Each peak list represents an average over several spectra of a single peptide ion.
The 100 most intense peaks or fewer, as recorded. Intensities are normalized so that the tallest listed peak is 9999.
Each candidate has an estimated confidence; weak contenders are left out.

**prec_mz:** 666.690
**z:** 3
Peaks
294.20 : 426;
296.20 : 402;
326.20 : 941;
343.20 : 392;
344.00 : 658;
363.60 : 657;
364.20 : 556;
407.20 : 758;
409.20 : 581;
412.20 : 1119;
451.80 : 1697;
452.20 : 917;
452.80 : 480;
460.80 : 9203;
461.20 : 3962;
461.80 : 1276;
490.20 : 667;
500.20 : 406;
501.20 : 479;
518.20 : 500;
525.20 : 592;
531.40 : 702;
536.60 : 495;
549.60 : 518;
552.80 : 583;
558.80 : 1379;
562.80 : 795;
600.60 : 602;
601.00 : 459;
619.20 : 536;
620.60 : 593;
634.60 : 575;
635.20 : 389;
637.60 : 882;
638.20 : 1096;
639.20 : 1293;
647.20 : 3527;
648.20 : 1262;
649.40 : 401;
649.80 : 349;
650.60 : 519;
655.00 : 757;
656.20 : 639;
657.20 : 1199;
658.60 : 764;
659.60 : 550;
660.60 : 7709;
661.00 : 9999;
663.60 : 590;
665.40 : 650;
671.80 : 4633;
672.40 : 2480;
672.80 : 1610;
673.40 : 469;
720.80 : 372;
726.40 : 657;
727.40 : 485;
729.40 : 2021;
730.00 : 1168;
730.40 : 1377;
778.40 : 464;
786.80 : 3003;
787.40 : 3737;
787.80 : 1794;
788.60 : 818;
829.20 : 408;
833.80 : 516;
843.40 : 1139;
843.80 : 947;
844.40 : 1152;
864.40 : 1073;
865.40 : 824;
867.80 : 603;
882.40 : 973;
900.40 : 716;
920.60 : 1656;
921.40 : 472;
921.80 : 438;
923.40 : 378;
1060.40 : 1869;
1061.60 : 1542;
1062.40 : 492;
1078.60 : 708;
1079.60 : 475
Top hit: QALLDDPEPVPPPEAGKPK, probability 99%
Modified residues: none | Elemental formula: C90H144N22O29 | Share of listed intensity explained: 40% | Backbone bonds with an ion: 8 of 18
Fragment assignments: 296.20 [b(3)-NH3], 412.20 [y(8)^2+ or y(4)-NH3], 451.80 [y(9)-H2O^2+], 460.80 [y(9)^2+], 500.20 [y(5)], 558.80 [y(11)^2+], 638.20 [b(6)-H2O], 639.20 [b(6)-NH3], 661.00 [p-H2O^3+], 671.80 [y(13)^2+], 726.40 [y(7)], 729.40 [y(14)^2+], 786.80 [y(15)^2+], 843.40 [y(16)^2+], 864.40 [b(8)-H2O], 882.40 [b(8)], 920.60 [y(9)], 921.40 [y(9) iso1], 1078.60 [b(10)], 1079.60 [b(10) iso1]

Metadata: The biological material was derived from Danio rerio. Dissociation method: CID. MS2 resolution: low (0.5 m/z tolerance).